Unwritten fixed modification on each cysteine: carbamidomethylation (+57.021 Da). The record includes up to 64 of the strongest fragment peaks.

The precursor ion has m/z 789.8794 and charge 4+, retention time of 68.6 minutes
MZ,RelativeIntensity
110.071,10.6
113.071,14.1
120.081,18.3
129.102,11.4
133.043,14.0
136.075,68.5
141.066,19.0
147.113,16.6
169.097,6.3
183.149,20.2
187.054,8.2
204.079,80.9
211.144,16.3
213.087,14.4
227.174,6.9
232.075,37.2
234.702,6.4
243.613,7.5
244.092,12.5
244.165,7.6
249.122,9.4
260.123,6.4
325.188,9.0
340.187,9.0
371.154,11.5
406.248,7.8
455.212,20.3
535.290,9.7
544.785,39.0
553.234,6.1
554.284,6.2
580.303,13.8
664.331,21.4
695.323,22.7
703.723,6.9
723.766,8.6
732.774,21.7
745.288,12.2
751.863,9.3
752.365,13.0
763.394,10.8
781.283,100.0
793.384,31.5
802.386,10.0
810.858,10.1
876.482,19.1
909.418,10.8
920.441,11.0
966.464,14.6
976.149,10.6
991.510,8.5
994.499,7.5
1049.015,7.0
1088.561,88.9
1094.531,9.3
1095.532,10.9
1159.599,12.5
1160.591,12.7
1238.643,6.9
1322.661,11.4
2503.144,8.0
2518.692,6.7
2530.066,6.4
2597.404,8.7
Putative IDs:
1. CAPLEDFGGLHPDPNLTYAPDLVEEMKK	90%
Modifications: only the fixed ones; Chemical formula: C140H214N34O45S2; Matched intensity: 58%; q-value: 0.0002; Protein: phosphoglucomutase (alpha-D-glucose-1,6-bisphosphate-dependent) (LOC116307973, A0A6P8J8R7); Position in protein: 251-278; Neutral mass: 3155.488 Da; Residues the ladder does not order: C1-A2, P3-L10, H11-N15, L16-T17, M26-K27
Assignments: 1088.561: y9, 204.079: a2, 136.075: imm Y, 544.785: y9^2, 232.075: b2, 664.331: y5, 455.212: internal-PLED, 183.149: internal-PL-CO, 876.482: y7, 120.081: imm F, 147.113: y1, 211.144: internal-PL, 213.087: internal-PD, 133.043: a1, 580.303: y10^2, 1159.599: y10, 1322.661: y11, 129.102: y1-H2O, 909.418: b17-NH3^2, 763.394: y6, 110.071: imm H, 810.858: b15^2, 535.290: y4, 325.188: internal-PNL, 340.187: internal-PLE, 991.510: y8, 406.248: y3, 1049.015: y18^2, 169.097: internal-AP, 554.284: internal-PDLVE

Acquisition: organism=Actinia fragacea. Conditions of this sample: extract: SDT buffer protein extract, trypsin digest. Protease: trypsin. Instrument | Q Exactive HF.